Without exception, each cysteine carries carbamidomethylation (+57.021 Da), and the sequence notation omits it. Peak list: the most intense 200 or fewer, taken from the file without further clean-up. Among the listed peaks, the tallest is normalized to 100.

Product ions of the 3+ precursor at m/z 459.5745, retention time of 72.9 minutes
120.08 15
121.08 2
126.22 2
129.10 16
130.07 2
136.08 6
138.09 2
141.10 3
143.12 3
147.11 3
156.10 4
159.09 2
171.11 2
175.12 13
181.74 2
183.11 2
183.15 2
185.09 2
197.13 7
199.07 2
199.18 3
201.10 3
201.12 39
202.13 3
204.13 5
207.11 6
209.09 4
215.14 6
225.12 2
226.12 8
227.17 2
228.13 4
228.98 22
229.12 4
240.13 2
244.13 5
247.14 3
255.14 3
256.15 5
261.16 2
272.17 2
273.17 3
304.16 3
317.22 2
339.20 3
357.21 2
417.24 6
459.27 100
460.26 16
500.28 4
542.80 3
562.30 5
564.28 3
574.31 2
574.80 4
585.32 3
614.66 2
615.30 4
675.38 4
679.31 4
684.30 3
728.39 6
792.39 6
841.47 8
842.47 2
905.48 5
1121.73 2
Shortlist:
#1 DIDKLLDM[+15.9949]LER	very high
Mods: oxidation on M8; Theoretical neutral mass: 1375.7017 Da; Precursor mass error: -0.0 ppm; Residues the ladder does not order: D1-I2, D3-K4
Assigned peaks:
175.12	y1
201.12	a2
202.13	a2 isotope
229.12	b2
304.16	y2
357.21	int(IDK)
417.24	y3
500.28	y4-CH4SO
542.80	y9-CH4SO^2
564.28	y4
574.80	y9^2
585.32	b5
615.30	y5-CH4SO
679.31	y5
728.39	y6-CH4SO
792.39	y6
841.47	y7-CH4SO
842.47	y7-CH4SO isotope
905.48	y7

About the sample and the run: The sample: organism: Metallosphaera javensis; material: whole cells; treatment: none (host monoculture). enzyme=trypsin. How were the spectra acquired? On Orbitrap Exploris 480, using HCD.